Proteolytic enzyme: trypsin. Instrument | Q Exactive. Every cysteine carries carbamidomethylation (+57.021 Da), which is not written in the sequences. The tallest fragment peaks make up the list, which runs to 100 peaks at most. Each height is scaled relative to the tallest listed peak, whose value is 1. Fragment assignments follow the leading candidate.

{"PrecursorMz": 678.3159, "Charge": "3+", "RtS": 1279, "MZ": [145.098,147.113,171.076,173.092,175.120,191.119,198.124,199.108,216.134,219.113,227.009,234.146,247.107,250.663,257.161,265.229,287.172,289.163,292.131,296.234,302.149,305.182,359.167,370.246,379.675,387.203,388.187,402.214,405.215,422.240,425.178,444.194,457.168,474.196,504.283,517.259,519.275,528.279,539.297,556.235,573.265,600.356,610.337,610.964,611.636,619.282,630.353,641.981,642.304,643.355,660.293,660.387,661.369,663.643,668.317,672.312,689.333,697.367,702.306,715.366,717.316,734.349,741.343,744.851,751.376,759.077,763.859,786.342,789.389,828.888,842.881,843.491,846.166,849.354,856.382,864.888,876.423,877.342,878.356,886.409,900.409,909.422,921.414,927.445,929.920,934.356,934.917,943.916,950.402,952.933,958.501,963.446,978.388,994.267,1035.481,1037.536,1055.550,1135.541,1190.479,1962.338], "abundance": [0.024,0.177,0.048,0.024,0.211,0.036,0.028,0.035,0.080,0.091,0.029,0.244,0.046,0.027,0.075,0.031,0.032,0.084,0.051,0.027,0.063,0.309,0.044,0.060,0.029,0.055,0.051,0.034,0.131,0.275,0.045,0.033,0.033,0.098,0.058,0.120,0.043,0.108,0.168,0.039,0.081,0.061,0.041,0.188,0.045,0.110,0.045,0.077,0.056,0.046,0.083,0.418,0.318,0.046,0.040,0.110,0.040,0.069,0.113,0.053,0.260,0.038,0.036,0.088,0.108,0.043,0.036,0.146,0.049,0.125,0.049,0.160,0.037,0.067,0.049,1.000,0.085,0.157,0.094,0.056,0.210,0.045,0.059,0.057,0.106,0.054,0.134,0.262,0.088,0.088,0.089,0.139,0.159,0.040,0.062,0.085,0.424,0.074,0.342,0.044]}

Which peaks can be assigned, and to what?
y1 at 147.11, TP internal at 199.11, y2-H2O at 216.13, y2 at 234.15, y3-H2O at 287.17, y3 at 305.18, b3 at 359.17, y8²⁺ at 422.24, b4-NH3 at 457.17, b4 at 474.20, y5 at 517.26, y10-H2O²⁺ at 519.28, y10²⁺ at 528.28, PDGRL internal at 539.30, b5-NH3 at 556.24, b5 at 573.27, y17³⁺ at 610.96, y6 at 630.35, b6 at 660.29, precursor-H2O³⁺ at 672.31, b13²⁺ at 702.31, b7 at 717.32, y16-H2O²⁺ at 828.89, a8 at 849.35, b16-NH3²⁺ at 856.38, b16²⁺ at 864.89, b8 at 877.34, b17²⁺ at 900.41, b18-H2O²⁺ at 934.92, b18²⁺ at 943.92, a9 at 950.40, y9 at 958.50, b9 at 978.39, y10-H2O at 1037.54, y10 at 1055.55, b11 at 1190.48

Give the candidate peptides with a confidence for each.
SDRDVSGCTPDGRLPDASK
Match confidence: 99%
Competing matches: nothing close